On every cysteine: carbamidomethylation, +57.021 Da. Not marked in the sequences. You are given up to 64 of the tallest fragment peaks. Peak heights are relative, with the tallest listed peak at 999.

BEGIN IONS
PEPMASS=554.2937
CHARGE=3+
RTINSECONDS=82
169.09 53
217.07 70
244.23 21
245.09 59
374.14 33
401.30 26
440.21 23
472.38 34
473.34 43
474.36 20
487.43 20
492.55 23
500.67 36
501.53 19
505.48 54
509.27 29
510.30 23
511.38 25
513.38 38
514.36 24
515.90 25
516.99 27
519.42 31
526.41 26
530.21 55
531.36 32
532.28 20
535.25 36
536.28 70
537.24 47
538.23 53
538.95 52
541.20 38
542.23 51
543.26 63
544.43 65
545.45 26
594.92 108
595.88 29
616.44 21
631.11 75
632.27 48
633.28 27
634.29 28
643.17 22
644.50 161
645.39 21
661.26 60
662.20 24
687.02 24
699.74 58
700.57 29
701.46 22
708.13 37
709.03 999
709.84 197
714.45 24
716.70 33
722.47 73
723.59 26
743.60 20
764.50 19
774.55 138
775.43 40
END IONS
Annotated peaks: {"y3 +LIR": 401.30, "y4 +E": 530.21, "y5 +M": 661.26, "y9(2+)": 594.92, "y10(2+) +V": 644.50, "y11(2+) +E": 709.03, "y12(2+) +M": 774.55, "b2 +LM": 245.09, "b3 +E": 374.14, "y5 13C": 662.20}
Peptide call: LMEVIREEMELIR
How sure: confident, 99%
PTMs: none; Chemical formula: C71H125N19O22S2; Mass error: -5.7 ppm; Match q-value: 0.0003; Order not shown by the fragments: I5-E8, L11-R13

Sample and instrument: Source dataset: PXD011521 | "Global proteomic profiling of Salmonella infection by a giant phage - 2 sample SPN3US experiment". Digestion: trypsin. The data come from LTQ Orbitrap Velos. The fragment scans are low resolution (about ±0.5 m/z).